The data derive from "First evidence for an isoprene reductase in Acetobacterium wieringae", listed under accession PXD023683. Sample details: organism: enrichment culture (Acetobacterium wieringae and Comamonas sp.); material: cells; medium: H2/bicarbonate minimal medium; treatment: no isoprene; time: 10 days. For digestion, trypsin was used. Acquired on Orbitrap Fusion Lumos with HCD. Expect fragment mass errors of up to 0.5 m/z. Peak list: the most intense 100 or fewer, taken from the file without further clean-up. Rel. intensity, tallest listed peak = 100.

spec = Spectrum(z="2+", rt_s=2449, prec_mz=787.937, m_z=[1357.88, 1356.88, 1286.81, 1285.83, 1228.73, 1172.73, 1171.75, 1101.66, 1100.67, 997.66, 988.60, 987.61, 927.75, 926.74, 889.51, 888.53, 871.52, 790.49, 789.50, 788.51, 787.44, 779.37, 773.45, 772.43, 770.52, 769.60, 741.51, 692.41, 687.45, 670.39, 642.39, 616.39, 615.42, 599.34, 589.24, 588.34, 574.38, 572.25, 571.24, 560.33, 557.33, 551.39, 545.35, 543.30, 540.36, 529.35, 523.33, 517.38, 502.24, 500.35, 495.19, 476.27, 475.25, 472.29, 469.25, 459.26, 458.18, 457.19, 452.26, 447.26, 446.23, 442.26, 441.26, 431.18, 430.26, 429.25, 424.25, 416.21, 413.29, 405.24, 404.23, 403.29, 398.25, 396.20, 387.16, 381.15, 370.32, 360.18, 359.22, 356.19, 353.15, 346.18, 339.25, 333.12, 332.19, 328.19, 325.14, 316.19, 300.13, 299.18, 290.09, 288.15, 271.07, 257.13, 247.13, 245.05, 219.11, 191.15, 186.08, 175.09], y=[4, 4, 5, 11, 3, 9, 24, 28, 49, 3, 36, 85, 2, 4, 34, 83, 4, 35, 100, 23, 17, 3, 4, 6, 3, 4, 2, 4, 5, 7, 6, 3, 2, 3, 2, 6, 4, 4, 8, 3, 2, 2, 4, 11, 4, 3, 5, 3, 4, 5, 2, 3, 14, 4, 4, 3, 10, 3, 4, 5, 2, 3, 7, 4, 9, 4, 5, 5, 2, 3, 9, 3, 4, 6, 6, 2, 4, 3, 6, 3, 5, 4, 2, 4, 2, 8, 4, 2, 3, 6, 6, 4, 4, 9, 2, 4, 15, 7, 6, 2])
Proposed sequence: FAANALVVPFEQLR
Confidence: almost certain, 99%
Modified residues: none
Elemental formula: C74H115N19O19
Calculated mass: 1573.8617 Da
Intensity explained: 56%
Backbone bonds with an ion: 11 of 13
Stretches of unproven order: F1-A2, V8-P9
Marked peaks: 175.09 = y1; 288.15 = y2; 416.21 = y3; 545.35 = y4; 692.41 = y5; 888.53 = y7; 987.61 = y8; 1100.67 = y9; 1171.75 = y10; 1285.83 = y11; 1356.88 = y12; 219.11 = b2; 290.09 = b3; 404.23 = b4; 475.25 = b5; 588.34 = b6; 687.45 = b7; 398.25 = y3-H2O; 772.43 = y6-NH3; 871.52 = y7-NH3; 387.16 = b4-NH3; 457.19 = b5-H2O; 458.18 = b5-NH3; 571.24 = b6-NH3; 670.39 = b7-NH3; 191.15 = a2; 447.26 = a5; 560.33 = a6; 405.24 = b4 13C; 459.26 = b5-NH3 13C; 476.27 = b5 13C; 589.24 = b6 13C; 889.51 = y7 13C; 988.60 = y8 13C; 1101.66 = y9 13C; 1172.73 = y10 13C; 1286.81 = y11 13C; 1357.88 = y12 13C